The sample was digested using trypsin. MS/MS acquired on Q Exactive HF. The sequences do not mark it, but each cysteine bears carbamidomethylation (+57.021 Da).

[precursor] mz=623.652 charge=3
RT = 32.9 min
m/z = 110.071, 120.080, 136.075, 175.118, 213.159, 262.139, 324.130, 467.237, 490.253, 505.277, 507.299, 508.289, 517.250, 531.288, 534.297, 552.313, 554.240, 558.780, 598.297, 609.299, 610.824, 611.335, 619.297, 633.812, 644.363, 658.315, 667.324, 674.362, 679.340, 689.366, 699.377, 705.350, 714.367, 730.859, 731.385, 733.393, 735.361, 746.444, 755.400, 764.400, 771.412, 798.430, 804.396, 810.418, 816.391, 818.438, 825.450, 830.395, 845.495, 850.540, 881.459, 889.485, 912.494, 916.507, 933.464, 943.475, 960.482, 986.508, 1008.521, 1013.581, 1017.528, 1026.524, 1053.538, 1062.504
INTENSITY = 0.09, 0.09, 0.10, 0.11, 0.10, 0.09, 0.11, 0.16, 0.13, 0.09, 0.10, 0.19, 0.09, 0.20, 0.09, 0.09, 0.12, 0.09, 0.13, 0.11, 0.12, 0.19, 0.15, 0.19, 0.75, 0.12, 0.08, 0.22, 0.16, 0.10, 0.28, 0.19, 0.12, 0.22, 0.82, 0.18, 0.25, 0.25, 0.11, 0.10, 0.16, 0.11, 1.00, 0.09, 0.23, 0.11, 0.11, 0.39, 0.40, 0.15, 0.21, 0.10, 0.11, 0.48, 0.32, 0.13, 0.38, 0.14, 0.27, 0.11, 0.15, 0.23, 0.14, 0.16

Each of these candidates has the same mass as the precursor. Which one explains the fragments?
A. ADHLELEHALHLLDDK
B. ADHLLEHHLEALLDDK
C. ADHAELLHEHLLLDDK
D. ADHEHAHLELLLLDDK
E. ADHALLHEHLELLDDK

B, ADHLLEHHLEALLDDK.

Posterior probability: 99%
Ions assigned:
imm H	110.07
y2	262.14
b3	324.13
y4	490.25
b10(2+)	598.30
b11(2+)	633.81
y6	674.36
b6	679.34
y13-18(2+)	764.40
b7	816.39
y8	916.51
y9	1053.54